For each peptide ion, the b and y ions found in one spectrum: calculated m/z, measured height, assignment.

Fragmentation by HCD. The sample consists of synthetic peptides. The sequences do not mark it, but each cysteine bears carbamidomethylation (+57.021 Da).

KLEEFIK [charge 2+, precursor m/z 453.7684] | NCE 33
147.11, 999 = y1 / 242.19, 135 = b2 / 260.20, 243 = y2
371.23, 54 = b3 / 407.27, 189 = y3 / 500.27, 81 = b4
536.31, 162 = y4 / 647.34, 297 = b5 / 665.35, 432 = y5
760.42, 81 = b6 / 778.43, 621 = y6

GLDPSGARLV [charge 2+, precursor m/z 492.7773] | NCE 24
118.09, 10 = y1 / 171.11, 200 = b2 / 286.14, 270 = b3
301.68, 20 = y6²⁺ / 350.21, 999 = y7²⁺ / 383.19, 20 = b4
407.72, 400 = y8²⁺ / 434.24, 10 = b9²⁺ / 458.31, 20 = y4
515.33, 100 = y5 / 602.36, 120 = y6 / 699.41, 649 = y7
754.38, 20 = b8 / 814.44, 250 = y8 / 867.47, 10 = b9

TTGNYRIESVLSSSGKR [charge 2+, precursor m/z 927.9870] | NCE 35
175.12, 999 = y1 / 203.10, 100 = b2 / 303.21, 40 = y2
360.24, 50 = y3 / 374.17, 100 = b4 / 447.27, 80 = y4
534.30, 110 = y5 / 537.23, 50 = b5 / 621.33, 240 = y6
659.88, 60 = y12²⁺ / 693.33, 190 = b6 / 734.42, 240 = y7
741.41, 100 = y13²⁺ / 798.43, 40 = y14²⁺ / 806.42, 40 = b7
826.94, 80 = y15²⁺ / 833.48, 80 = y8 / 840.93, 40 = b16²⁺
877.46, 50 = y16²⁺ / 920.52, 509 = y9 / 935.46, 200 = b8
1022.49, 90 = b9 / 1049.56, 410 = y10 / 1121.56, 140 = b10
1162.64, 509 = y11 / 1234.64, 150 = b11 / 1321.67, 70 = b12
1495.74, 40 = b14 / 1552.76, 60 = b15 / 1680.86, 280 = b16

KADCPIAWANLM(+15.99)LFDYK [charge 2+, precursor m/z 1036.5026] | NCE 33
147.11, 260 = y1 / 200.14, 80 = b2 / 310.18, 999 = y2
315.17, 340 = b3 / 425.20, 330 = y3 / 475.20, 430 = b4
507.25, 20 = b9²⁺ / 564.27, 110 = b10²⁺ / 572.27, 440 = y4
620.81, 120 = b11²⁺ / 685.36, 689 = y5 / 694.34, 90 = y11²⁺
756.37, 450 = b7 / 799.41, 70 = y13²⁺ / 832.39, 150 = y6
942.45, 390 = b8 / 945.48, 110 = y7 / 1013.49, 240 = b9
1059.52, 160 = y8 / 1127.53, 180 = b10 / 1130.56, 290 = y9
1240.61, 170 = b11 / 1316.63, 260 = y10 / 1387.65, 300 = b12
1500.73, 70 = b13 / 1597.81, 120 = y13 / 1762.83, 30 = b15

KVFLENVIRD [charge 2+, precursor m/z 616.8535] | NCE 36
228.17, 60 = b2 / 290.15, 30 = y2 / 375.24, 20 = b3
403.23, 50 = y3 / 502.30, 30 = y4 / 616.34, 200 = y5
745.38, 280 = y6 / 858.47, 290 = y7 / 1005.54, 999 = y8
1104.60, 340 = y9

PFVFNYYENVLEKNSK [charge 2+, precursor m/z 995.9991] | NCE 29
147.11, 30 = y1 / 234.14, 80 = y2 / 245.13, 999 = b2
344.20, 639 = b3 / 348.19, 240 = y3 / 476.28, 320 = y4
491.27, 140 = b4 / 605.33, 330 = y5 / 718.41, 230 = y6
750.87, 40 = y12²⁺ / 768.37, 140 = b6 / 817.48, 80 = y7
824.40, 150 = y13²⁺ / 873.94, 190 = y14²⁺ / 879.43, 30 = b14²⁺
922.95, 20 = b15²⁺ / 931.52, 180 = y8 / 947.47, 80 = y15²⁺
1060.56, 220 = y9 / 1174.52, 40 = b9 / 1223.63, 440 = y10
1273.59, 90 = b10 / 1386.69, 270 = y11 / 1500.73, 280 = y12
1515.72, 30 = b12 / 1643.81, 10 = b13 / 1647.80, 310 = y13
1746.87, 90 = y14

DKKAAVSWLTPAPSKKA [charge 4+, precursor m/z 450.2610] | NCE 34
218.15, 170 = y2 / 244.13, 40 = b2 / 257.65, 20 = b5²⁺
265.67, 350 = y5²⁺ / 307.19, 30 = b6²⁺ / 346.24, 110 = y3
349.71, 340 = y7²⁺ / 367.54, 70 = b10³⁺ / 372.22, 40 = b3
400.24, 110 = y8²⁺ / 433.28, 140 = y4 / 443.26, 60 = b4
443.74, 170 = b8²⁺ / 456.78, 30 = y9²⁺ / 500.28, 120 = b9²⁺
514.30, 100 = b5 / 530.33, 999 = y5 / 549.82, 20 = y10²⁺
550.81, 140 = b10²⁺ / 593.33, 10 = y11²⁺ / 601.37, 150 = y6
613.37, 140 = b6 / 698.42, 400 = y7 / 700.40, 80 = b7
799.47, 80 = y8 / 886.48, 100 = b8 / 912.55, 40 = y9
999.56, 20 = b9

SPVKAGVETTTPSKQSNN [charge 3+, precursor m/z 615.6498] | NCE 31
133.06, 240 = y1 / 185.09, 290 = b2 / 247.10, 60 = y2
284.16, 120 = b3 / 320.19, 10 = b7²⁺ / 334.14, 30 = y3
384.72, 120 = b8²⁺ / 387.69, 919 = y7²⁺ / 412.26, 70 = b4
435.24, 140 = b9²⁺ / 438.21, 140 = y8²⁺ / 462.19, 50 = y4
483.29, 60 = b5 / 485.76, 40 = b10²⁺ / 536.29, 10 = b11²⁺
540.31, 30 = b6 / 590.29, 70 = y5 / 639.38, 100 = b7
677.32, 100 = y6 / 768.43, 170 = b8 / 774.37, 999 = y7
799.92, 20 = b16²⁺ / 830.93, 10 = y16²⁺ / 856.94, 50 = b17²⁺
869.47, 110 = b9 / 875.42, 110 = y8 / 970.52, 60 = b10
976.47, 30 = y9 / 1071.57, 70 = b11 / 1077.52, 10 = y10

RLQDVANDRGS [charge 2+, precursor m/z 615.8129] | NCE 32
319.17, 583 = y3 / 513.28, 999 = b4 / 534.78, 500 = b9²⁺
612.35, 250 = b5 / 619.28, 166 = y6 / 683.38, 166 = b6
718.35, 999 = y7 / 797.43, 83 = b7 / 912.45, 583 = b8
961.43, 166 = y9 / 1074.52, 83 = y10

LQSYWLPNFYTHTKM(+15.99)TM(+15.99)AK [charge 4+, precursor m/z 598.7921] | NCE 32
147.11, 90 = y1 / 218.15, 30 = y2 / 242.15, 250 = b2
329.18, 90 = b3 / 415.20, 60 = y10³⁺ / 421.71, 30 = y7²⁺
466.23, 40 = y4 / 490.24, 60 = y8²⁺ / 492.25, 80 = b4
534.59, 420 = y13³⁺ / 540.76, 60 = y9²⁺ / 613.27, 80 = y5
622.29, 140 = y10²⁺ / 678.32, 220 = b5 / 695.83, 220 = y11²⁺
741.36, 50 = y6 / 752.85, 290 = y12²⁺ / 760.36, 140 = y18³⁺
791.41, 100 = b6 / 801.38, 999 = y13²⁺ / 842.41, 90 = y7
857.92, 30 = y14²⁺ / 979.47, 60 = y8 / 1080.52, 50 = y9